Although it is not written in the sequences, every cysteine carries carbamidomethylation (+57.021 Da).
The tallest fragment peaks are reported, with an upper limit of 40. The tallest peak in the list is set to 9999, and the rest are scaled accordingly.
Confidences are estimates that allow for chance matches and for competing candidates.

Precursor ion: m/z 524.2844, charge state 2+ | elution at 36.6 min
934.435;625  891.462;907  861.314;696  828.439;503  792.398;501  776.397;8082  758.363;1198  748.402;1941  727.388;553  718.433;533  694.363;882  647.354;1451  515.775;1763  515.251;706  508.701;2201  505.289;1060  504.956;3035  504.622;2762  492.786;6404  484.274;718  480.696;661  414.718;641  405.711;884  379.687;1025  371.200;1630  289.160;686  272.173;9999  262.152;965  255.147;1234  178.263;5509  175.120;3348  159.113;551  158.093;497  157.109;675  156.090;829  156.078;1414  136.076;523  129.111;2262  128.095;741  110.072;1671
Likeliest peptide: RVYVEEPR 0.99
PTMs: none; Molecular formula: C46H74N14O14; Theoretical neutral mass: 1046.5509 Da; Matched intensity: 43%; Bond coverage: 5 of 7; Organism: Rhizobium etli; Order taken from the database: Y3-E5
Marked peaks: 175.120 = y1, 272.173 = y2, 792.398 = y6, 891.462 = y7, 647.354 = b5, 776.397 = b6, 157.109 = y1-H2O, 158.093 = y1-NH3, 255.147 = y2-NH3, 748.402 = a6, 515.775 = precursor-NH3^2, 136.076 = Y immonium

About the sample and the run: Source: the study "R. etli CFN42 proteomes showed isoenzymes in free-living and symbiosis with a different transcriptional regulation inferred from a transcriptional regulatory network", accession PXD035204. The sample was taken from Rhizobium etli CFN 42. Recorded for this sample: strain: CFN42; material: bacteroids from root nodules; setting: symbiosis with Phaseolus vulgaris; time: 18 days post-inoculation. The sample was digested using trypsin. Tandem mass spectra were obtained on LTQ by means of HCD fragmentation.